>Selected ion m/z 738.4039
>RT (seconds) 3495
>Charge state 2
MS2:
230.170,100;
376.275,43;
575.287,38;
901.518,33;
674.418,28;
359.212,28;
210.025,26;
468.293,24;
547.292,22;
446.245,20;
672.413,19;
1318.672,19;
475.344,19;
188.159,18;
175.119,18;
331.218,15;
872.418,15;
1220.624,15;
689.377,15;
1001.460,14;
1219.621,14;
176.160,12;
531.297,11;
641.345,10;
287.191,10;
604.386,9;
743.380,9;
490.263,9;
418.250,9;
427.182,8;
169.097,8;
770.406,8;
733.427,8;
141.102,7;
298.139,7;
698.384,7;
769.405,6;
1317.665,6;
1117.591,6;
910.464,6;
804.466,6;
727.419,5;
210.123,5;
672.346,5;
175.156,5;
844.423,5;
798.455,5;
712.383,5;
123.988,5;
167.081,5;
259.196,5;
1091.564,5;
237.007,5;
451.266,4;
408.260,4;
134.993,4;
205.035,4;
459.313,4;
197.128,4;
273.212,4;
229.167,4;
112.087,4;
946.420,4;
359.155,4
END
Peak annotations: 376.275 y1 +K(+229.16); 475.344 y2 +V; 604.386 y3 +E; 733.427 y4 +E; 804.466 y5 +A; 901.518 y6 +P; 451.266 y6++; 1117.591 y8 +SE; 359.212 b1 +(+229.16)-E; 446.245 b2 +S; 575.287 b3 +E; 672.346 b4 +P; 743.380 b5 +A; 872.418 b6 +E; 1001.460 b7 +E; 331.218 a1; 418.250 a2; 547.292 a3; 844.423 a6; 298.139 int(EPA); 427.182 int(EPAE); 230.170 whole tag
Sequence: (+229.16)-ESEPAEEVK(+229.16), firm, 99%
Modifications: a TMT 6/10/11-plex tag on the N-terminus and a TMT 6/10/11-plex tag on K9 | Chemical formula: C58[13C]8H108N12[15N]2O23 | Calculated monoisotopic mass: 1474.7921 Da | Precursor error: +0.8 ppm | Backbone bonds with an ion: 8 of 8 | Protein match: DNA polymerase alpha catalytic subunit (POLA1, P09884) | Residues: 276-284 | Species: Homo sapiens

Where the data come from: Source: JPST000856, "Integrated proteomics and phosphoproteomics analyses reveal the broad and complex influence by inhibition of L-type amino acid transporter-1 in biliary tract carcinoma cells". The origin of the sample is Homo sapiens. Experimental condition: strain: KKU-100; material: biliary tract cancer cells; extract: whole proteome. Digestion protease: trypsin. Run on Q Exactive.